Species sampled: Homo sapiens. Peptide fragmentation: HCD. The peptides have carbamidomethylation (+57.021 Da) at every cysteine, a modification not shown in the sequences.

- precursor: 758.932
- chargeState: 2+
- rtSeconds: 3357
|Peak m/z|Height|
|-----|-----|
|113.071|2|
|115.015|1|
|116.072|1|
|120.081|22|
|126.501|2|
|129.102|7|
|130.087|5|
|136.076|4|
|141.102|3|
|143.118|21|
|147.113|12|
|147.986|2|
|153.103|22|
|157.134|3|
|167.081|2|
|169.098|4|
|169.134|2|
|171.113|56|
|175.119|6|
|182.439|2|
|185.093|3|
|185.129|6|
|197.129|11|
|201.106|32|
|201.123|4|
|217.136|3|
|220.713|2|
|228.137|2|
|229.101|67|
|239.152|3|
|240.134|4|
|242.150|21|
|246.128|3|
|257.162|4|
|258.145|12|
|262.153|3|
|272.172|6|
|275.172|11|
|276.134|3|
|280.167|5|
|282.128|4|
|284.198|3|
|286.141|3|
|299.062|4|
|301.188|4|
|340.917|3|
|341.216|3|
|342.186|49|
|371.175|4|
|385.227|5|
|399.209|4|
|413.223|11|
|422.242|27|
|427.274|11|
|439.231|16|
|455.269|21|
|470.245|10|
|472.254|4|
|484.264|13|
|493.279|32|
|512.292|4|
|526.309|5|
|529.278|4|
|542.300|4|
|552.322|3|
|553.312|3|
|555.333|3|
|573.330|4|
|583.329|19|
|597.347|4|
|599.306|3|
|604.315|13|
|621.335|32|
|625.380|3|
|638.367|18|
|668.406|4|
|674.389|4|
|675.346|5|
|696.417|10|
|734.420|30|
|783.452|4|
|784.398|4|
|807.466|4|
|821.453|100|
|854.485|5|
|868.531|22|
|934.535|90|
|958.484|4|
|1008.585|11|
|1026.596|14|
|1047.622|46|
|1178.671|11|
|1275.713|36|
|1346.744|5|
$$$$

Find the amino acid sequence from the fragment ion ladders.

The precursor sits at m/z 758.932 with charge 2+, so the neutral mass is 1515.849 Da.

y ladder, read from the C-terminal end, beginning with water plus a proton (19.018):
y1 147.113: +128.095 = K
y2 275.172: +128.059 = Q
y3 422.242: +147.070 = F
y4 493.279: +71.037 = A
y5 621.335: +128.056 = Q
y6 734.420: +113.085 = L/I
y7 821.453: +87.033 = S
y8 934.535: +113.082 = L/I
y9 1047.622: +113.087 = L/I
y10 1178.671: +131.049 = M
y11 1275.713: +97.042 = P
y12 1346.744: +71.031 = A
MH+ - last y ion: 170.11 = a gap consistent with A + V, or G + L/I

Reading the b ions from the N-terminus, with a proton (1.007) as the start:
b2 171.113: +170.106 = a gap consistent with A + V, or G + L/I
b3 242.150: +71.037 = A
b5 470.245: +228.095 = a gap consistent with D + L/I, or E + V, or M + P, or N + N
b6 583.329: +113.084 = L/I
b7 696.417: +113.088 = L/I
b8 783.452: +87.035 = S

Reading, N- to C-terminus: [170.106 Da]APMLLSLQAFQK (unresolved stretches are given as masses). Read L as L or I.

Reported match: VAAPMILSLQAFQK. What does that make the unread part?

VA accounts for the 170.106 gap (calc. 170.106).
The whole peptide comes to 1515.848 Da, against 1515.849 measured.

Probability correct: 0.99
Annotation:
| m/z | ion |
|---|---|
| 821.453 | y7+ |
| 934.535 | y8+ |
| 229.101 | internal-PM |
| 171.113 | b2+ |
| 342.186 | internal-PMI |
| 1047.622 | y9+ |
| 1275.713 | y11+ |
| 621.335 | y5+ |
| 201.106 | internal-PM-CO |
| 493.279 | y4+ |
| 734.420 | y6+ |
| 422.242 | y3+ |
| 120.081 | imm. F |
| 153.103 | b2-H2O+ |
| 143.118 | a2+ |
| 455.269 | internal-PMIL |
| 242.150 | b3+ |
| 583.329 | b6+ |
| 638.367 | y11++ |
| 604.315 | y5-NH3+ |
| 258.145 | y2-NH3+ |
| 147.113 | y1+ |
| 1178.671 | y10+ |
| 413.223 | internal-APMI |
| 275.172 | y2+ |
| 696.417 | b7+ |
| 470.245 | b5+ |
| 129.102 | y1-H2O+ |
| 130.087 | y1-NH3+ |
| 1346.744 | y12+ |
| 542.300 | internal-PMILS |
| 783.452 | b8+ |
| 240.134 | internal-AAP |
| 371.175 | internal-AAPM |
| 169.098 | internal-AP |
| 257.162 | y2-H2O+ |
| 201.123 | internal-LS |
| 555.333 | a6+ |
| 141.102 | internal-AP-CO |
| 276.134 | internal-FQ |